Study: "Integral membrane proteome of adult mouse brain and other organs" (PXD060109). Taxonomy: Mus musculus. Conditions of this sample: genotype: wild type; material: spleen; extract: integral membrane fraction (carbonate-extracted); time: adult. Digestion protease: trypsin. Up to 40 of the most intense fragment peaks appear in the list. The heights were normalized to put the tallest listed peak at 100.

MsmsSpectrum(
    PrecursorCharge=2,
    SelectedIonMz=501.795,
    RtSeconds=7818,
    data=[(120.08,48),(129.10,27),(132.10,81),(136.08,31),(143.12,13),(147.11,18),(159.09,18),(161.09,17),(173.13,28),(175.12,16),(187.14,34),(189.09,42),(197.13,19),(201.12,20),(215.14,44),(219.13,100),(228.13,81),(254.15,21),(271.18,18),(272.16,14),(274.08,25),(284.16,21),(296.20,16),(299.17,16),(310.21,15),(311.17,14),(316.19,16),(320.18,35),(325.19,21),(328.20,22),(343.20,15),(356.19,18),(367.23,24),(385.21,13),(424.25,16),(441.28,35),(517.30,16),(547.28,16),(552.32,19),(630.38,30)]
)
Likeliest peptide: GGLAGLTLTSL (99%)
Molecular formula: C44H79N11O15
Monoisotopic mass: 1001.5757 Da
Observed mass: 1001.575 Da
Cleavage: one end was not made by the enzyme
Stretches of unproven order: G1-L3, L6-L8
Peak identities: 132.10 is y1; 201.12 is y2-H2O; 219.13 is y2; 228.13 is b3; 254.15 is GLT-H2O internal; 271.18 is a4; 272.16 is GLT internal; 299.17 is b4; 316.19 is TLT internal; 320.18 is y3; 328.20 is a5; 343.20 is AGLT internal; 356.19 is b5; 552.32 is b7-H2O